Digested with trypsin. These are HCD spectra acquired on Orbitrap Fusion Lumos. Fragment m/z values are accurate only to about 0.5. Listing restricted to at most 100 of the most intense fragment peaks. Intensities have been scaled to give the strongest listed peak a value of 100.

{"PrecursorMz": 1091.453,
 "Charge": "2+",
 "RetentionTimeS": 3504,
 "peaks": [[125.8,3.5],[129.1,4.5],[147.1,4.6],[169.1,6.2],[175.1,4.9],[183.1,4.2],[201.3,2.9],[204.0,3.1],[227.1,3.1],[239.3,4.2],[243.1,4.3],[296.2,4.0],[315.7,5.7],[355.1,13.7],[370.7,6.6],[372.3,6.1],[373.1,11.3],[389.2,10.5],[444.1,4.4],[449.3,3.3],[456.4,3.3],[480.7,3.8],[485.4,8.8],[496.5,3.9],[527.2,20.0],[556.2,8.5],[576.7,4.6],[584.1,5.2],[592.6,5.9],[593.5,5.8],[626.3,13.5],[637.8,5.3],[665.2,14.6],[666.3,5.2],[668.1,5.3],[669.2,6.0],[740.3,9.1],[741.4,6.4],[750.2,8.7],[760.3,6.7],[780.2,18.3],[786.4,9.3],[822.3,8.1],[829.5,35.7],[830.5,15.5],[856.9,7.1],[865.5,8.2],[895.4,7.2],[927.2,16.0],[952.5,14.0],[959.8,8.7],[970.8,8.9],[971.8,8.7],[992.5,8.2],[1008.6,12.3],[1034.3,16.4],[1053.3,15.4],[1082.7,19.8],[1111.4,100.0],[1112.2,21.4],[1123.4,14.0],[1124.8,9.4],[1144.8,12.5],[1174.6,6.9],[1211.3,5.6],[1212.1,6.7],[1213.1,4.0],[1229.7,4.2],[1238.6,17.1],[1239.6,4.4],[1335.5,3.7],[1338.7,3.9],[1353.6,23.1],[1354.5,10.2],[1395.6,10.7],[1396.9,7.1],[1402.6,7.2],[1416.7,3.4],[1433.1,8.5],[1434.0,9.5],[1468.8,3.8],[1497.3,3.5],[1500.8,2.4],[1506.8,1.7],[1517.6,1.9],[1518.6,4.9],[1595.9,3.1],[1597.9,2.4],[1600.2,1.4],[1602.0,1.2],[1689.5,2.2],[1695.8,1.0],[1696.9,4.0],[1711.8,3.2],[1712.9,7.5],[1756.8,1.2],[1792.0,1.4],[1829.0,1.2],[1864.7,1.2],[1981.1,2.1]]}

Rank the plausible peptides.
DRDYDDIDDDDPFNPQAR (prob. 99%)

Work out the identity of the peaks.
| m/z | ion |
|---|---|
| 175.1 | y(1) |
| 665.2 | b(5) |
| 666.3 | b(5) M+1 |
| 780.2 | b(6) |
| 829.5 | y(7) |
| 830.5 | y(7) M+1 |
| 865.5 | a(7) |
| 1008.6 | b(8) |
| 1034.3 | y(17)^2 |
| 1082.7 | p-H2O^2 |
| 1123.4 | b(9) |
| 1174.6 | y(10) |
| 1238.6 | b(10) |
| 1239.6 | b(10) M+1 |
| 1335.5 | b(11)-H2O |
| 1353.6 | b(11) |
| 1354.5 | b(11) M+1 |
| 1402.6 | y(12) |
| 1500.8 | y(13)-NH3 |
| 1597.9 | b(13) |
| 1711.8 | b(14) |